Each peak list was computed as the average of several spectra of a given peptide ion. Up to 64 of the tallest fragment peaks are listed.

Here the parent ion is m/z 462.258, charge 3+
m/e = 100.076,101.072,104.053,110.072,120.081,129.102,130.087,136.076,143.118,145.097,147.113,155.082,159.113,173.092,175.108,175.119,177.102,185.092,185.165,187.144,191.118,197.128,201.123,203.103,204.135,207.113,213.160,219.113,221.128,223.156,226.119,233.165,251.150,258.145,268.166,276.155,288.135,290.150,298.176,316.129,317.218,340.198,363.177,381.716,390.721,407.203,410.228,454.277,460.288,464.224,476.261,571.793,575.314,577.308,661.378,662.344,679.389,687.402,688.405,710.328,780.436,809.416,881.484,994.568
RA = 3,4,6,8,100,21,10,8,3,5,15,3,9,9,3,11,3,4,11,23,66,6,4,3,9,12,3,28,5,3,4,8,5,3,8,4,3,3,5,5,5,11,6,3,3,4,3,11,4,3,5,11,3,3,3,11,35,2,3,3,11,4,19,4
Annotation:
* 147.113 = y1 +K
* 204.135 = y2 +G
* 317.218 = y3 +I
* 159.113 = y3(2+)
* 454.277 = y4 +H
* 679.389 = y6 +PQ
* 340.198 = y6(2+)
* 780.436 = y7 +T
* 390.721 = y7(2+)
* 881.484 = y8 +T
* 994.568 = y9 +L
* 219.113 = b2 +AF
* 290.150 = b3 +A
* 129.102 = y1-H2O
* 130.087 = y1-NH3
* 381.716 = y7-H2O(2+)
* 575.314 = y11-NH3(2+)
* 191.118 = a2
* 145.097 = int. AT-CO
* 155.082 = int. AT-H2O
* 173.092 = int. AT
* 175.108 = int. TT-CO
* 185.092 = int. TT-H2O
* 203.103 = int. TT
* 223.156 = int. HI-CO
* 226.119 = int. PQ
* 251.150 = int. HI
* 363.177 = int. PQH
* 464.224 = int. TPQH
* 476.261 = int. PQHI
* 101.072 = Q immonium
* 110.072 = H immonium
* 120.081 = F immonium
Rank 1: AFATLTTPQHIGK
P(correct): 0.99
Competing matches: none
Mods: none
Chemical formula: C63H101N17O18
Calculated monoisotopic mass: 1383.7510 Da
Matched intensity: 70%
Order not shown by the fragments: A1-F2, P8-Q9

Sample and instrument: Organism: Escherichia coli. Fragmentation | HCD.